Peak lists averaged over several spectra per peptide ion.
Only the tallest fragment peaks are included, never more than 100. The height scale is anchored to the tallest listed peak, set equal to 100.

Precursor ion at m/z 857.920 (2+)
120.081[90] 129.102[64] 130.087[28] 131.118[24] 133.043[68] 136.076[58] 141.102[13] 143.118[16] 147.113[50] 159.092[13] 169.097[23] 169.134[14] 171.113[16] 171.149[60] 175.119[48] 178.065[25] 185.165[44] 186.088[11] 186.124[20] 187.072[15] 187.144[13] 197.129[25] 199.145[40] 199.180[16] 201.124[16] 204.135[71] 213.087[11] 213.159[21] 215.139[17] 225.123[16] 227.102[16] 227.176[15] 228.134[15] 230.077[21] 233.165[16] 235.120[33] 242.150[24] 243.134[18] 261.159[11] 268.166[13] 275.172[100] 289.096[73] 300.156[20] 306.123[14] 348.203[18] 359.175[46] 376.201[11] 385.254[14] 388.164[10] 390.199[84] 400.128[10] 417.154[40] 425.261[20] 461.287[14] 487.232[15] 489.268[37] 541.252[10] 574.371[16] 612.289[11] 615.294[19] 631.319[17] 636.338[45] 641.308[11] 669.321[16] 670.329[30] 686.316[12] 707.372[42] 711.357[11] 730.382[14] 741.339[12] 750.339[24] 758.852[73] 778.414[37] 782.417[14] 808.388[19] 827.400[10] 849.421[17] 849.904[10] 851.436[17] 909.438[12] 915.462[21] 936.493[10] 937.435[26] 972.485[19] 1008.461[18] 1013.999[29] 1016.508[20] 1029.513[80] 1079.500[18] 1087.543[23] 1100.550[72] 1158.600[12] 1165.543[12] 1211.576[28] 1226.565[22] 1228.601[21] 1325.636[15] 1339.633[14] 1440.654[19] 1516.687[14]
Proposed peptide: VVC(+57.02)QQAGGHAAFVDAGK
Confidence in the match: firm, 99%
Runners-up: n/a
Modified residues: carbamidomethylation on C3
Elemental formula: C73H115N23O23S
Explained intensity: 62%
Bond coverage: 16 of 16
Residues whose order the peaks leave open: none
Ion assignments: 275.17 = y3+, 120.08 = imm(F), 390.20 = y4+, 1029.51 = y11+, 289.10 = internal C(+57.02)Q, 758.85 = y15++, 1100.55 = y12+, 204.14 = y2+, 133.04 = imm(C(cam)), 129.10 = y1-H2O+, 171.15 = a2+, 147.11 = y1+, 359.18 = b3+, 636.34 = y6+, 707.37 = y7+, 417.15 = internal C(+57.02)QQ, 199.15 = b2+, 778.41 = y8+, 489.27 = y5+, 670.33 = y14-NH3++, 1211.58 = y13-NH3+, 130.09 = y1-NH3+, 937.44 = b9+, 750.34 = y15-NH3++, 1226.57 = b12+, 915.46 = y9+, 1228.60 = y13+, 186.12 = y2-H2O+, 615.29 = b5+, 1440.65 = b14+, 808.39 = y16++, 972.49 = y10+, 1008.46 = b10+, 1079.50 = b11+, 849.42 = p-NH3++, 187.07 = internal DA, 1325.64 = b13+, 487.23 = b4+, 1516.69 = y15+, 1339.63 = y14-NH3+, 909.44 = a9+, 186.09 = internal AGG, 388.16 = internal VC(+57.02)Q

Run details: Species: Escherichia coli. The data were collected using HCD fragmentation.